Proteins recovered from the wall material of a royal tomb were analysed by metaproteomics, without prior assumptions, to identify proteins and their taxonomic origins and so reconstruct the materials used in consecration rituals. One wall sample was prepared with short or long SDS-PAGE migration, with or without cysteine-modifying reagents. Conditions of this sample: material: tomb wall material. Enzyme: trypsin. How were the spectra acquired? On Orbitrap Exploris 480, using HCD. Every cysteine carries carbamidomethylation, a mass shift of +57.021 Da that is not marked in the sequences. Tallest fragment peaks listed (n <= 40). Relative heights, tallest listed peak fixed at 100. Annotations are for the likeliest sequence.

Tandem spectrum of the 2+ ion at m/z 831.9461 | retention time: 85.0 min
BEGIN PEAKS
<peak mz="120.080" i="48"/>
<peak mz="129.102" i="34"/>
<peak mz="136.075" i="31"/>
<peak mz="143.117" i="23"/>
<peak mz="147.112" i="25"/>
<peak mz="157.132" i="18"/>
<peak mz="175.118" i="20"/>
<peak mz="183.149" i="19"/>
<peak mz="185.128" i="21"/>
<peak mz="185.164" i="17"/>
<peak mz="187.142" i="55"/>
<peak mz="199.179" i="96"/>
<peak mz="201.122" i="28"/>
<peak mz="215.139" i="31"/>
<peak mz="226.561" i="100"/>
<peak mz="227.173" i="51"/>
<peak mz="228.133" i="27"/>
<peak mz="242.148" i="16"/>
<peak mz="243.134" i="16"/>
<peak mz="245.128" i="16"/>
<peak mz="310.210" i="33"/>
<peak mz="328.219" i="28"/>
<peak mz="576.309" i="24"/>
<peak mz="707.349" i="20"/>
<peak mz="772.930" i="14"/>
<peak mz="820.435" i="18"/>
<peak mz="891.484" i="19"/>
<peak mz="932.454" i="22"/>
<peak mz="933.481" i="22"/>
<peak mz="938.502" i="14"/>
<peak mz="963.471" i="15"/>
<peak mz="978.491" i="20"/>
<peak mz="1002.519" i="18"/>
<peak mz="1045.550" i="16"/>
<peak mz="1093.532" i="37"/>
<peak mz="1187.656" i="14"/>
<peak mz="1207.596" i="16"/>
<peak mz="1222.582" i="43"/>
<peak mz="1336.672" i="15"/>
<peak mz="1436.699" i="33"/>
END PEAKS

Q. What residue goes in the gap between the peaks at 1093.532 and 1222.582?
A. Peak-to-peak difference 129.050; matches glutamate (E), residue mass 129.043.

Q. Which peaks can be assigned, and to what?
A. 147.112 y_1+ +K, 576.309 y_5+, 707.349 y_6+ +M, 820.435 y_7+ +L, 891.484 y_8+ +A, 978.491 y_9+ +S, 1093.532 y_10+ +D, 1222.582 y_11+ +E, 1436.699 y_13+ +TL, 227.173 b_2+ +II, 328.219 b_3+ +T, 129.102 y_1-H2O+, 310.210 b_3-H2O+, 938.502 b_9-H2O+, 199.179 a_2+

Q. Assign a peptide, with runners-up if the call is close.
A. IITLEDSALMMQAVK
P(correct): 99%

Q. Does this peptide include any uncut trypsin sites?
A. No site was missed.